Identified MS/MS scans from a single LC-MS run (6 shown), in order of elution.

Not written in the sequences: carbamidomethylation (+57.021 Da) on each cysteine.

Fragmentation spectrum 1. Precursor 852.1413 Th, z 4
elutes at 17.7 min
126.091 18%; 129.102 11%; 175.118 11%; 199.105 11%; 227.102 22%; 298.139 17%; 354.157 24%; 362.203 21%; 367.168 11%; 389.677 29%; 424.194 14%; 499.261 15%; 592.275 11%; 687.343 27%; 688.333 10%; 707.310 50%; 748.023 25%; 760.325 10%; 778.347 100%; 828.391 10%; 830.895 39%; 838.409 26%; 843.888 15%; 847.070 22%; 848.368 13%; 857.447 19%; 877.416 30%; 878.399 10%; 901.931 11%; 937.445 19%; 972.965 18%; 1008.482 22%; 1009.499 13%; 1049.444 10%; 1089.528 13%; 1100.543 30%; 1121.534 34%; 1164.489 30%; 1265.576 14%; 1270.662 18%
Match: THGAGPADAVGDDPEAAAM[Oxidation]EQQGLGWK[Acetyl]STHGTGK (confidence 99%)
Peak assignments: b9 at 778.347, b8 at 707.310, y21^2+ at 1121.534, y10 at 1100.543, b13 at 1164.489, b10 at 877.416, b9^2+ at 389.677, y7 at 687.343, y21^3+ at 748.023, b8^2+ at 354.157, y19^2+ at 1008.482, PE internal at 227.102, y4 at 362.203, y8 at 857.447, y17^2+ at 937.445, imm(K(ac)-NH3) at 126.091, y18^2+ at 972.965, y12 at 1270.662, PEA internal at 298.139, y5 at 499.261, b5 at 424.194, y21-CH4SO^2+ at 1089.528, b4 at 367.168, y16^2+ at 901.931, y1-H2O at 129.102

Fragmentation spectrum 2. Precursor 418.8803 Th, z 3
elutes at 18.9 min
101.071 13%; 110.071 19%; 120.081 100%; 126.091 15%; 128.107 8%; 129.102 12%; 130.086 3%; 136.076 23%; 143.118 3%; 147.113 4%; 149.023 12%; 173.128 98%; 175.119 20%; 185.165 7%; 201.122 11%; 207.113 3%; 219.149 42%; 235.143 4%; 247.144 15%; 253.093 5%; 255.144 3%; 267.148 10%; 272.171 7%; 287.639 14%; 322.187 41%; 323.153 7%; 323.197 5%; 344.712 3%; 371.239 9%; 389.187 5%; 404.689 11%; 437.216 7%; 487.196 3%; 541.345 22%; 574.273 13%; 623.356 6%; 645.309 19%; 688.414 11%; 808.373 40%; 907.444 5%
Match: TVFVYAHDFR (confidence 99%)
Peak assignments: imm(F) at 120.081, a2 at 173.128, VF-CO internal at 219.149, y2 at 322.187, y6 at 808.373, imm(Y) at 136.076, y1 at 175.119, y5 at 645.309, imm(H) at 110.071, VF internal at 247.144, y4^2+ at 287.639, y4 at 574.273, b2 at 201.122, y6^2+ at 404.689, y3 at 437.216, y5^2+ at 323.153, HD internal at 253.093, y7 at 907.444

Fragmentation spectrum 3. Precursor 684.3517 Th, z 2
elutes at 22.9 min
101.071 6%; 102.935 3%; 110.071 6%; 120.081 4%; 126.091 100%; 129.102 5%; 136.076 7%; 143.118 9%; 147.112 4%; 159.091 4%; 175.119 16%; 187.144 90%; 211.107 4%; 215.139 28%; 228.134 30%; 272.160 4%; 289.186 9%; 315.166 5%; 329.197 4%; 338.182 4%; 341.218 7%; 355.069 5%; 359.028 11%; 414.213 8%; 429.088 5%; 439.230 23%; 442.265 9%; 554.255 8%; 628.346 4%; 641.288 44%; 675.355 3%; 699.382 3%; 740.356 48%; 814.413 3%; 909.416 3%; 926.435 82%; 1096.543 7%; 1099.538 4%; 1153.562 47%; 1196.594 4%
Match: TLGK[Acetyl]WVSDTYR (confidence 99%)
Peak assignments: imm(K(ac)-NH3) at 126.091, a2 at 187.144, y7 at 926.435, y6 at 740.356, y9 at 1153.562, y5 at 641.288, GK[Acetyl] internal at 228.134, b2 at 215.139, y3 at 439.230, y1 at 175.119, imm(K(ac)) at 143.118, b4 at 442.265, GK[Acetyl]W internal at 414.213, y4 at 554.255, imm(Y) at 136.076, y8 at 1096.543, LGK[Acetyl] internal at 341.218, imm(W) at 159.091, b5 at 628.346, b3 at 272.160, y2 at 338.182, y7-NH3 at 909.416

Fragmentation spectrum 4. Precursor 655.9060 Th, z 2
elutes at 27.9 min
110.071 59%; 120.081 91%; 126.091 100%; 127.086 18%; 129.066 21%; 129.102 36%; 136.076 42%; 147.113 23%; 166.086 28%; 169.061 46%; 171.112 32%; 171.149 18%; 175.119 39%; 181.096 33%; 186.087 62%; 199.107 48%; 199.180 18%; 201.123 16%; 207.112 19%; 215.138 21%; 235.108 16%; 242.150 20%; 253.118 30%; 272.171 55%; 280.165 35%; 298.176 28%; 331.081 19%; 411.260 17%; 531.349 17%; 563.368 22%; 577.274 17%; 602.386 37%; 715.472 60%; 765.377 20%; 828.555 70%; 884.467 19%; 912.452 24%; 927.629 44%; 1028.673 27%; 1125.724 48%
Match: GQPTVILAK[Acetyl]TIK (confidence 99%)
Peak assignments: imm(K(ac)-NH3) at 126.091, y7 at 828.555, b2 at 186.087, y6 at 715.472, y10 at 1125.724, b2-NH3 at 169.061, y8 at 927.629, y5 at 602.386, y1-H2O at 129.102, PTV-H2O internal at 280.165, PTV internal at 298.176, y9 at 1028.673, y1 at 147.113, y10^2+ at 563.368, y4 at 531.349, PTVI internal at 411.260

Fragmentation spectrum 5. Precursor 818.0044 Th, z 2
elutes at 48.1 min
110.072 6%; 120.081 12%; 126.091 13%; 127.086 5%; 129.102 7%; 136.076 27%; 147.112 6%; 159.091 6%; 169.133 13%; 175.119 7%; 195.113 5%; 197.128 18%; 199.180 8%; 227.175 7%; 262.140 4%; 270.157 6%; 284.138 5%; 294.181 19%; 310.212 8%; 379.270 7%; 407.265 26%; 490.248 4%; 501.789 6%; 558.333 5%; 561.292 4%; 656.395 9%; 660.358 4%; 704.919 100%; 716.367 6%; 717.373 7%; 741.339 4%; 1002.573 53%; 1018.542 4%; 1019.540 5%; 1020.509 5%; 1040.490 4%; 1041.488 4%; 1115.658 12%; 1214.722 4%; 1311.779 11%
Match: LLPPVLPSK[Acetyl]VVAFGR (confidence 90%)
Peak assignments: y13^2+ at 704.919, y9 at 1002.573, LPPV internal at 407.265, PPV internal at 294.181, PV internal at 197.128, PV-CO internal at 169.133, imm(K(ac)-NH3) at 126.091, imm(F) at 120.081, y10 at 1115.658, y12 at 1311.779, y12^2+ at 656.395, a2 at 199.180, PVL internal at 310.212, y1 at 175.119, b2 at 227.175, y9^2+ at 501.789, y10^2+ at 558.333, PP internal at 195.113, y11 at 1214.722

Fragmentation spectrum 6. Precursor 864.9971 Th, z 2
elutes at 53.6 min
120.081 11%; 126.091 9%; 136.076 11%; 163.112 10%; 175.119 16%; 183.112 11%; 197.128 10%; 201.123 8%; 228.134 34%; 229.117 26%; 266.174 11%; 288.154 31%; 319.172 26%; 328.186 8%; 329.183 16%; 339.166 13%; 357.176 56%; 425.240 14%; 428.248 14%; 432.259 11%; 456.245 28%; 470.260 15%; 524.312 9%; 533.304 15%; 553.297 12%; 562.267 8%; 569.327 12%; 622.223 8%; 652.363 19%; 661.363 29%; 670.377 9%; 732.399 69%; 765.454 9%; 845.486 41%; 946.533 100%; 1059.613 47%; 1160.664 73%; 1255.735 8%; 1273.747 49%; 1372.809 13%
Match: GAVEVLTLTLAQTLGSR (confidence 99%)
Peak assignments: y9 at 946.533, y11 at 1160.664, y7 at 732.399, b4 at 357.176, y12 at 1273.747, y10 at 1059.613, y8 at 845.486, b3 at 228.134, y6 at 661.363, b5 at 456.245, VE internal at 229.117, y3 at 319.172, b7-H2O at 652.363, y1 at 175.119, a4 at 329.183, y5 at 533.304, a5 at 428.248, y13 at 1372.809, b4-H2O at 339.166, b6 at 569.327, y4 at 432.259, b8-H2O at 765.454, b7 at 670.377, VEV internal at 328.186, VE-CO internal at 201.123, y12-H2O at 1255.735

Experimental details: organism=Streptomyces coelicolor. The study maps lysine acetylation and succinylation in Streptomyces coelicolor and tests how deleting the sirtuin-type deacylases CobB1 and CobB2 changes them. Wild type was profiled for the acetylome, and wild type, ∆SccobB1 and ∆SccobB2 were quantified in three biological replicates after antibody enrichment of acetylated or succinylated peptides. Mycelium from TSB with 50 mM glucose was lysed in urea buffer with deacetylase inhibitors, TCA-precipitated and trypsin-digested. Acetyl- or succinyl-lysine peptides were enriched with antibody beads and run by nanoLC-MS/MS, data-dependent top 20, on a Q Exactive Orbitrap. Sample conditions: strain: M145; material: mycelium cells; medium: TSB with 50 mM glucose; time: log phase, 2 days. Protease for the digest: trypsin. Mass spectrometer Q Exactive HF-X, fragmentation HCD.